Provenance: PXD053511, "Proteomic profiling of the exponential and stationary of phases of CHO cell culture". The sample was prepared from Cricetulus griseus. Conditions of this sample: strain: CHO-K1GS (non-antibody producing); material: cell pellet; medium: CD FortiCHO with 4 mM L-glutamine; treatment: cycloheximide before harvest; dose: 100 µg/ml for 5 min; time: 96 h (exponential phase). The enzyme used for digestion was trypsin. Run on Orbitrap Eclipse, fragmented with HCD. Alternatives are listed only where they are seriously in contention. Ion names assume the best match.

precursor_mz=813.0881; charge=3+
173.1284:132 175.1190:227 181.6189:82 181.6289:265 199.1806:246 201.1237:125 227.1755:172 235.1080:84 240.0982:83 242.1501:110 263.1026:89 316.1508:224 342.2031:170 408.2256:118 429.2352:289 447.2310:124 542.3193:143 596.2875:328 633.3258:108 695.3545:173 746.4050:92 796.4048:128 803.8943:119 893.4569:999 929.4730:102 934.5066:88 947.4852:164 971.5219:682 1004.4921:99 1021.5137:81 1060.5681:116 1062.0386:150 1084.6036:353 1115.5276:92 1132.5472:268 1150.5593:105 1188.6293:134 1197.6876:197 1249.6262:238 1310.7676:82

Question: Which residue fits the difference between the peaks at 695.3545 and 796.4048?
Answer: Here the gap is 101.0503, a match for threonine (T) with its residue mass of 101.0477.

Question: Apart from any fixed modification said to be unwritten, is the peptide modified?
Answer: Yes. The peptide carries the following: formylation on T13.

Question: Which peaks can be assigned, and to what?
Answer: [(408.2256, "y3 +NFK"), (596.2875, "y5 +GM"), (695.3545, "y6 +V"), (796.4048, "y7 +T"), (893.4569, "y8 +P"), (447.2310, "y8^2+"), (1021.5137, "y9 +Q"), (1150.5593, "y10 +T(+27.99)"), (1249.6262, "y11 +V"), (227.1755, "b2 +LL"), (342.2031, "b3 +D"), (633.3258, "b6 +FGS"), (746.4050, "b7 +L"), (947.4852, "b9 +SN"), (1060.5681, "b10 +L"), (1188.6293, "b11 +Q"), (1004.4921, "y9-17"), (1132.5472, "y10-18"), (929.4730, "b9-18"), (199.1806, "a2"), (173.1284, "int SL-28"), (201.1237, "int SL"), (235.1080, "int DF-28"), (242.1501, "int LQ"), (263.1026, "int DF")]

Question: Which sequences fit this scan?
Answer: LLDFGSLSNLQVT(+27.99)QPTVGMNFK
Confidence: 90%
Alternative assignments: none

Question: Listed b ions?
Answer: b2, b3, b6, b7, b9, b10 and b11.